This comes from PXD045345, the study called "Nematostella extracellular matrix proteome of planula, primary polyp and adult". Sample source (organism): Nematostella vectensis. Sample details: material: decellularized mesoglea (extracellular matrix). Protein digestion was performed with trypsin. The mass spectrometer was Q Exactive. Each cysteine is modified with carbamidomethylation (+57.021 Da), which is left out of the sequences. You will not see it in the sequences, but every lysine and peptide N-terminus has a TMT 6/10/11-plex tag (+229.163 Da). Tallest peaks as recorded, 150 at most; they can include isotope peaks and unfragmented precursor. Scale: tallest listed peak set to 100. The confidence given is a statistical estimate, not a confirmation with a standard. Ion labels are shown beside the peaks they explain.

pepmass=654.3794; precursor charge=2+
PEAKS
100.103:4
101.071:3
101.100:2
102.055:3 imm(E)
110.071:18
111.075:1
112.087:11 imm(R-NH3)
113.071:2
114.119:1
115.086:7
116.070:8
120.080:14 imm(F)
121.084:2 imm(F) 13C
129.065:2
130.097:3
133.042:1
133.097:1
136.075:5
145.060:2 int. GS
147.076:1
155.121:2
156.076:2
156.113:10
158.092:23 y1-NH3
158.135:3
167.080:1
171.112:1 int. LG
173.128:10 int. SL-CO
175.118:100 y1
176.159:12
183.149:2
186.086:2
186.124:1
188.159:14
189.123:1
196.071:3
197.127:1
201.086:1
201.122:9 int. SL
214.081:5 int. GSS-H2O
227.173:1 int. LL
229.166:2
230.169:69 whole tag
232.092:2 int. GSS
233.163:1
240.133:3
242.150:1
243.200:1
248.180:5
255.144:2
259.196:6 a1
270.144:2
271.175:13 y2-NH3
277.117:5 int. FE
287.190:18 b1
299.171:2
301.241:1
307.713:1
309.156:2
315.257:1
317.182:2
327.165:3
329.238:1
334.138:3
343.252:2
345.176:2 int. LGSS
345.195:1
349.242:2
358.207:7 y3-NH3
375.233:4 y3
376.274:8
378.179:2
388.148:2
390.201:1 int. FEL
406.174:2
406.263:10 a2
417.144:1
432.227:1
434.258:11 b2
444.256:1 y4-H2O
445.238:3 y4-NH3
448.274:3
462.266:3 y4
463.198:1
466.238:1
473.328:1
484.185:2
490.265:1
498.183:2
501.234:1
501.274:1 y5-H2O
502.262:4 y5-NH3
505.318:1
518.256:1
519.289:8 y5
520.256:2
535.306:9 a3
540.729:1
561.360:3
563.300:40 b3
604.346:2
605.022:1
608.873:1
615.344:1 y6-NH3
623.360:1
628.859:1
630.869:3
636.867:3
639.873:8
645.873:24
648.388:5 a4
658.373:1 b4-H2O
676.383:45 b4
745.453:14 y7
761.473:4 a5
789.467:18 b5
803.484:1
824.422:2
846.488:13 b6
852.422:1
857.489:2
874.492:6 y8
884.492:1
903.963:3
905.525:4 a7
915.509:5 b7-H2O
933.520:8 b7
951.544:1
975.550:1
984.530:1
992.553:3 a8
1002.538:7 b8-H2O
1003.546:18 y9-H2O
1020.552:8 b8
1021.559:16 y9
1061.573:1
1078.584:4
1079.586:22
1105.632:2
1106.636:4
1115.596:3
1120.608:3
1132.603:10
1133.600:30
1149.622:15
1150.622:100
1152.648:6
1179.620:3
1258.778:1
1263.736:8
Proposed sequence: GFELLGSSLR
Assignment confidence: confident
Modified residues: only the fixed ones | Formula: C56[13C]4H99N14[15N]O17 | Monoisotopic mass: 1306.7448 Da | Error: -0.4 ppm | From protein: Sushi domain-containing protein (NEMVEDRAFT_v1g119506, A7SIF9) | Position in protein: 76-85 | Precursor neutral mass: 1306.744 Da